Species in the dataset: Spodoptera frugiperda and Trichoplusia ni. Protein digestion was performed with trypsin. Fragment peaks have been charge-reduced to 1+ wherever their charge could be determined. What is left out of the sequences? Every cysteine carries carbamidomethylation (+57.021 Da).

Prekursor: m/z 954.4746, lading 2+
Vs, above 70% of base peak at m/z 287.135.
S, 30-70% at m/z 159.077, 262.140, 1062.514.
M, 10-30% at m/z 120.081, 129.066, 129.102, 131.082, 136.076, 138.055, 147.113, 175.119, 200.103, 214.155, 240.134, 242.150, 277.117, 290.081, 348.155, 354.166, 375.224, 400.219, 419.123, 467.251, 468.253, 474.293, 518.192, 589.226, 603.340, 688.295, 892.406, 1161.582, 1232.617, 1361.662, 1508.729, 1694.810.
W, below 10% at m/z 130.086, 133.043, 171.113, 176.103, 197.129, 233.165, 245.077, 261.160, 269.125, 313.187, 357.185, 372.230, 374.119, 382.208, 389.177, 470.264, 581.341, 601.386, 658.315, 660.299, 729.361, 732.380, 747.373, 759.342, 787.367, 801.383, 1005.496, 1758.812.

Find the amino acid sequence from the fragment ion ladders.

The 2+ precursor ion, m/z 954.4746, has neutral mass 1906.935 Da.

y series, read from the C-terminus, starting from water plus a proton (19.018):
y1 147.113: +128.095 = K
y2 262.140: +115.027 = D
y3 375.224: +113.084 = L/I
y4 474.293: +99.069 = V
y5 603.340: +129.047 = E
y6 732.380: +129.040 = E
y7 892.406: +160.026 = C(+57.02)
y8 1005.496: +113.090 = L/I
y9 1062.514: +57.018 = G
y10 1161.582: +99.068 = V
y11 1232.617: +71.035 = A
y12 1361.662: +129.045 = E
y13 1508.729: +147.067 = F
Delta (MH+ - last y): 399.21 = a gap (residues unknown)

The b ions, taken from the N-terminus, build up from a proton (1.007):
b2 159.077: +158.070 = a gap that may be A + S, or G + T (this step gives no order)
b3 287.135: +128.058 = Q
b4 400.219: +113.084 = L/I
b ion 747.373: +347.154 = a gap (residues unknown)

Partial sequence: (158.070 Da)QLFEAVGLCEEVLDK. Read L as L or I.

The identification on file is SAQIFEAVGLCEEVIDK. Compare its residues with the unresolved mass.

- SA: calculated 158.069, observed 158.070
The peptide's calculated mass is 1906.935 Da.

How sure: secure
Annotation:
Imm-F 120.08
y1-H2O 129.10
y1-NH3 130.09
a2 131.08
Imm-C(cam) 133.04
y1 147.11
b2 159.08
internal-AV 171.11
internal-AQ 200.10
internal-QI-CO 214.16
internal-IF-CO 233.17
internal-QI 242.15
internal-IF 261.16
y2 262.14
b3-H2O 269.13
internal-FE 277.12
b3 287.14
internal-CE 290.08
internal-AQI 313.19
internal-FEA 348.16
y3 375.22
b4-H2O 382.21
b4 400.22
internal-CEE 419.12
y4 474.29
internal-CEEV 518.19
y5 603.34
b6-H2O 658.32
b7-H2O 729.36
y6 732.38
b7 747.37
y7 892.41
y8 1005.50
y9 1062.51
y10 1161.58
y11 1232.62
y12 1361.66
y13 1508.73